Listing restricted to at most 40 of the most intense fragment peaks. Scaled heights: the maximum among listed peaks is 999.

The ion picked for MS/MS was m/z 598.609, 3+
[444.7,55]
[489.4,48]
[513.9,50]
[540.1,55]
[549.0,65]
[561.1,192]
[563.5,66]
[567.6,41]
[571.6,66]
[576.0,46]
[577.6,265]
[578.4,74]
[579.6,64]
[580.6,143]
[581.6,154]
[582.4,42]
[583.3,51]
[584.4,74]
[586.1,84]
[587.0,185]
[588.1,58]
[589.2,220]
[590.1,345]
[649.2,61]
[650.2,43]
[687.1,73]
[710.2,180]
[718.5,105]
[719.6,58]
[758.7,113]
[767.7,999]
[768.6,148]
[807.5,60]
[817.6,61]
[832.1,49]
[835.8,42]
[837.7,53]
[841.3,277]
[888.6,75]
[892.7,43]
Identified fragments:
y5+	718.5
y6+	817.6
y10++	580.6
y13++	710.2
y14++	767.7
y15++	841.3
b8+	807.5
y14-H2O++	758.7
y5+ M+1	719.6
Possible identities:
- IM[Oxidation]DGTTGDVAVDQYHR - almost certain, 99%
PTMs: oxidation on M2; Formula: C74H116N22O28S; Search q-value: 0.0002

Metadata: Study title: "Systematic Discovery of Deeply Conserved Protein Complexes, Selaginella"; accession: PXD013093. Material from Selaginella moellendorffii was analysed. Digestion protease: trypsin. Instrument | Orbitrap Fusion Lumos. Fragment tolerance: 0.5 m/z.